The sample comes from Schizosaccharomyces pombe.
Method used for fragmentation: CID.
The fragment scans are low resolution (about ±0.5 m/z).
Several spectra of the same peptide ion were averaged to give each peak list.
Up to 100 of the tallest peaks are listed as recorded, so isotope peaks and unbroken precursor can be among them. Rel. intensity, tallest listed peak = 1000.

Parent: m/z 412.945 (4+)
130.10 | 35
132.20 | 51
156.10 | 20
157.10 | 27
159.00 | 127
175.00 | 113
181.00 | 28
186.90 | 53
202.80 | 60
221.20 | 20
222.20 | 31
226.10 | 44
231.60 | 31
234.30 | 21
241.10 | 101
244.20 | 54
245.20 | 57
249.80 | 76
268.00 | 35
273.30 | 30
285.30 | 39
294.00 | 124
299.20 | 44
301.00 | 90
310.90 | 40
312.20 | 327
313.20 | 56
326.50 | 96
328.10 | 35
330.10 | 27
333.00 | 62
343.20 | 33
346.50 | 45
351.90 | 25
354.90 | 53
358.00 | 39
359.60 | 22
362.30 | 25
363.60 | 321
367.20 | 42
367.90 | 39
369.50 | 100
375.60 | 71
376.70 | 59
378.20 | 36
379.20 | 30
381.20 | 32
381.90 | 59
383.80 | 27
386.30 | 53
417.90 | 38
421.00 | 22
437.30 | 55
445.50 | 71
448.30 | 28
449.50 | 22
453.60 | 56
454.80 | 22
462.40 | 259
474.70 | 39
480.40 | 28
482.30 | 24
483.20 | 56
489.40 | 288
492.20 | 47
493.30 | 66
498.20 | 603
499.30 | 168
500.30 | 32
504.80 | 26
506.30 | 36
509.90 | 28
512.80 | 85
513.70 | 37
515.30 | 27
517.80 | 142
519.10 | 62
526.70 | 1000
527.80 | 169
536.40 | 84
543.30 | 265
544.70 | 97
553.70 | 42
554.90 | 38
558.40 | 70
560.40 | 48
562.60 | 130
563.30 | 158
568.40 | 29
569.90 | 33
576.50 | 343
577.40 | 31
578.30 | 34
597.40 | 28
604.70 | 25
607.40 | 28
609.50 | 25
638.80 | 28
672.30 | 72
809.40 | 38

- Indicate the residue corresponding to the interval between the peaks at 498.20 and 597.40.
  The gap is 99.20, which matches valine (V), residue mass 99.07.

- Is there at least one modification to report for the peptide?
  No reportable modification.

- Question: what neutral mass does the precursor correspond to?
  The neutral mass is 1647.751 Da, from (m/z − 1.00728) × 4.

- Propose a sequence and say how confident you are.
  RQEEEHNEVWHR (99%)

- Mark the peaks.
  b8(2+) (526.70); y3 (498.20); b9(2+) (576.50); y2 (312.20); y5(2+) or y8-H2O(3+) (363.60); y7(2+) (489.40); b4 (543.30); b7(2+) (462.40); y3 isotope (499.30); b8-H2O(2+) (517.80); Imm-W (159.00); y1 (175.00); y8(3+) (369.50); y7(3+) (326.50); b5 (672.30); b6 (809.40); y4 (597.40)

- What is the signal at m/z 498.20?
  m/z: 498.20 | Ion: y3 | Description: the last 3 residues (WHR), charge 1+